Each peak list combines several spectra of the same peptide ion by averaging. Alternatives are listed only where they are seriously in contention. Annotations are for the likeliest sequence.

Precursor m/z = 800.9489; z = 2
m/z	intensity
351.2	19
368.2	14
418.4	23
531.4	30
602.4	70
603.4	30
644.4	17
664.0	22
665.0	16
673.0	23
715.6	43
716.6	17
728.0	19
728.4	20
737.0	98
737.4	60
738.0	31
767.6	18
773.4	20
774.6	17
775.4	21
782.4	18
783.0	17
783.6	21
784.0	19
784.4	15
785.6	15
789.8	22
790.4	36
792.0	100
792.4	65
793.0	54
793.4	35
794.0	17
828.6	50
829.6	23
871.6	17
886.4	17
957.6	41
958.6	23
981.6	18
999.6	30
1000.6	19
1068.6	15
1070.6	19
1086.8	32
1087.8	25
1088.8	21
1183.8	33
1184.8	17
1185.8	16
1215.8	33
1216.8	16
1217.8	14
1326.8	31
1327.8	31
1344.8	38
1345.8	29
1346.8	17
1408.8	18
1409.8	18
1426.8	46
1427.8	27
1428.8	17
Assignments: 368.2 -> b3-18; 418.4 -> y3; 531.4 -> y4; 602.4 -> y5; 603.4 -> y5 iso1; 644.4 -> b5; 673.0 -> y11^2+; 715.6 -> y6; 716.6 -> y6 iso1; 737.0 -> y12^2+; 773.4 -> b6; 792.0 -> prec-18^2+; 828.6 -> y7; 829.6 -> y7 iso1; 886.4 -> b7; 957.6 -> y8; 958.6 -> y8 iso1; 981.6 -> b8-18; 999.6 -> b8; 1000.6 -> b8 iso1; 1070.6 -> b9; 1086.8 -> y9; 1087.8 -> y9 iso1; 1183.8 -> b10; 1184.8 -> b10 iso1; 1215.8 -> y10; 1216.8 -> y10 iso1; 1344.8 -> y11; 1345.8 -> y11 iso1; 1408.8 -> b12-18; 1409.8 -> b12-17; 1426.8 -> b12; 1427.8 -> b12 iso1
Candidates: {"KKEEEELIALKDR": "firm"}
Mods: none | Calculated mass: 1599.8832 Da | Share of listed intensity explained: 58% | Bond coverage: 11 of 12

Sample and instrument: In terms of species, the sample is from Danio rerio. Spectra were acquired by CID fragmentation. Expect fragment mass errors of up to 0.5 m/z.